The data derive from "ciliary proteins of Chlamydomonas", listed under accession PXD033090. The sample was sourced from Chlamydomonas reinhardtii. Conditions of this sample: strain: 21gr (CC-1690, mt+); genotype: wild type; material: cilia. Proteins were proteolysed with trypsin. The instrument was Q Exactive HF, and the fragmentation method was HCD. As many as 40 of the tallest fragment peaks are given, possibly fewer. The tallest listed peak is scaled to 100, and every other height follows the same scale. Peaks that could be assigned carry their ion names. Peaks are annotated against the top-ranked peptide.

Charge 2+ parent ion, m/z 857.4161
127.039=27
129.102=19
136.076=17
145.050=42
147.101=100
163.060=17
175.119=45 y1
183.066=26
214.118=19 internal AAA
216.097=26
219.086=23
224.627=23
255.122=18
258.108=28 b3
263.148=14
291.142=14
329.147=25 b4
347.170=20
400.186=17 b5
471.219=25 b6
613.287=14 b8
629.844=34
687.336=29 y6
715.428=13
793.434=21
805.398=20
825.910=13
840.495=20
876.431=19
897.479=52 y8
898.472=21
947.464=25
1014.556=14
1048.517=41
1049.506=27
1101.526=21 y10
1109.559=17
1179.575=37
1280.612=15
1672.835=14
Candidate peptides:
1. DAAAAAAAGM[+15.9949]PLPTANER | 0.90
Modifications: oxidation on M10
Calculated mass: 1712.8152 Da
Intensity explained: 27%
Backbone bonds with an ion: 8 of 17
Order taken from the database: D1-A3, G9-M10, P11-L12, P13-E17